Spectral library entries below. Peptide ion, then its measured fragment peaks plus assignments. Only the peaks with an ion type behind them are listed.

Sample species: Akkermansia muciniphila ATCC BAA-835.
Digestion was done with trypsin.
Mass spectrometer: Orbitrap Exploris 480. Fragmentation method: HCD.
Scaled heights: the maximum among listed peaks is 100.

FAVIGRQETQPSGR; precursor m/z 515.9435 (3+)
101.071 (int. 4) (immonium Q)
120.081 (int. 71) (immonium F)
175.119 (int. 6) (y1)
185.165 (int. 8) (internal VI-CO)
191.118 (int. 40) (a2)
208.617 (int. 4) (y4²⁺)
213.160 (int. 2) (internal VI)
219.113 (int. 45) (b2)
318.181 (int. 9) (b3)
399.199 (int. 5) (y4-NH3)
416.226 (int. 33) (y4)
527.256 (int. 3) (y5-NH3)
544.284 (int. 4) (y5)
549.771 (int. 4) (y10-NH3²⁺)
558.282 (int. 53) (y10²⁺)
605.817 (int. 3) (b11-NH3²⁺)
606.313 (int. 8) (y11-NH3²⁺)
614.824 (int. 88) (y11²⁺)
645.332 (int. 5) (y6)
655.848 (int. 7) (y12-NH3²⁺)
664.357 (int. 100) (y12²⁺)
691.361 (int. 3) (y13-NH3²⁺)
699.876 (int. 50) (y13²⁺)
774.376 (int. 2) (y7)
902.441 (int. 4) (y8)
1098.535 (int. 4) (y10-NH3)
Assignment confidence: 99%

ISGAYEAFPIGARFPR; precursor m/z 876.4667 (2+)
120.081 (int. 19) (immonium F)
136.076 (int. 23) (immonium Y)
173.129 (int. 14) (a2)
175.119 (int. 28) (y1)
201.124 (int. 13) (b2)
240.134 (int. 17) (b3-H2O)
258.145 (int. 14) (b3)
272.172 (int. 24) (y2)
329.183 (int. 19) (b4)
364.152 (int. 13) (internal AYE)
379.159 (int. 14) (internal SGAY)
419.239 (int. 18) (y3)
457.273 (int. 18) (y8²⁺)
530.808 (int. 16) (y9²⁺)
566.325 (int. 65) (y10²⁺)
686.380 (int. 15) (y6-NH3)
776.403 (int. 20) (y14²⁺)
819.923 (int. 19) (y15²⁺)
820.423 (int. 30) (y15²⁺ iso1)
867.460 (int. 48) (precursor-H2O²⁺)
867.958 (int. 86) (precursor-NH3²⁺)
896.511 (int. 100) (y8-NH3)
913.539 (int. 48) (y8)
1043.583 (int. 33) (y9-NH3)
1060.609 (int. 19) (y9)
1114.614 (int. 27) (y10-NH3)
Assignment confidence: 99%

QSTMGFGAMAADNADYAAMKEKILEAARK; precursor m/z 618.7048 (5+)
104.053 (int. 100) (immonium M)
115.087 (int. 25) (internal AA-CO)
120.081 (int. 39) (immonium F)
129.102 (int. 28) (y1-H2O)
136.076 (int. 14) (immonium Y)
143.082 (int. 17) (internal AA)
175.090 (int. 25) (internal AM-CO)
203.085 (int. 22) (internal AM)
301.115 (int. 17) (internal ADN)
574.331 (int. 30) (y5)
641.345 (int. 24) (y17³⁺)
679.687 (int. 43) (y18³⁺)
687.416 (int. 31) (y6)
691.286 (int. 22) (b7-H2O)
692.268 (int. 18) (b7-NH3)
694.411 (int. 27) (y12²⁺)
703.368 (int. 59) (y19³⁺)
709.297 (int. 30) (b7)
727.045 (int. 47) (y20³⁺)
729.926 (int. 41) (y13²⁺)
762.324 (int. 36) (b8-H2O)
780.335 (int. 53) (b8)
800.504 (int. 17) (y7)
811.461 (int. 53) (y14²⁺)
868.974 (int. 75) (y15²⁺)
904.493 (int. 70) (y16²⁺)
961.515 (int. 33) (y17²⁺)
1019.026 (int. 40) (y18²⁺)
1054.551 (int. 27) (y19²⁺)
Assignment confidence: 99%

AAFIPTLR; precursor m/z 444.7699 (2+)
115.086 (int. 10) (a2)
120.081 (int. 48) (immonium F)
143.082 (int. 8) (b2)
175.119 (int. 13) (y1)
183.149 (int. 24) (internal IP-CO)
211.144 (int. 6) (internal IP)
243.656 (int. 10) (y4²⁺)
290.150 (int. 22) (b3)
468.291 (int. 4) (y4-H2O)
469.278 (int. 6) (y4-NH3)
486.303 (int. 100) (y4)
599.388 (int. 17) (y5)
746.456 (int. 23) (y6)
Assignment confidence: 99%